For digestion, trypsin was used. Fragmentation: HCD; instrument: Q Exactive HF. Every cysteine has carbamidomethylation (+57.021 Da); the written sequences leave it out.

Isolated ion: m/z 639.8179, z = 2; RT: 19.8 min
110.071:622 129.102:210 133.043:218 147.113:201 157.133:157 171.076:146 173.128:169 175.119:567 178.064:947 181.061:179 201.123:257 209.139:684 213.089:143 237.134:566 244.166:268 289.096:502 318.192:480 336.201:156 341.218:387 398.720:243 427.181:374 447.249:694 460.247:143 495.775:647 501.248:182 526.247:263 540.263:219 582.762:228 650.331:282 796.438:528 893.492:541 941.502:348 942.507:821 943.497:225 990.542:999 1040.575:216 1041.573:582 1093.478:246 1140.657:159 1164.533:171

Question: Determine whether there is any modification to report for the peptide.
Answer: No modifications to list.

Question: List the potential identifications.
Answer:
#1 CQPPPVVCPPK, very high, 99%

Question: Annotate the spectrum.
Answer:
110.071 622 none
129.102 210 y1-H2O
133.043 218 a1
147.113 201 y1
157.133 157 none
171.076 146 none
173.128 169 none
175.119 567 none
178.064 947 none
181.061 179 none
201.123 257 none
209.139 684 none
213.089 143 none
237.134 566 none
244.166 268 y2
289.096 502 b2
318.192 480 none
336.201 156 none
341.218 387 y3
398.720 243 y7++
427.181 374 none
447.249 694 y8++
460.247 143 none
495.775 647 y9++
501.248 182 y4
526.247 263 none
540.263 219 none
582.762 228 none
650.331 282 internal PPPVVC
796.438 528 y7
893.492 541 y8
941.502 348 none
942.507 821 none
943.497 225 none
990.542 999 y9
1040.575 216 none
1041.573 582 none
1093.478 246 none
1140.657 159 none
1164.533 171 none

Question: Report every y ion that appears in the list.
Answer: y1, y2, y3, y4, y7, y8 and y9.

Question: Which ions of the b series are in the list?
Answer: b2.

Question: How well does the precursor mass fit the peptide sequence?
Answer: The deviation from the calculated m/z of 639.8203 is -3.8 ppm.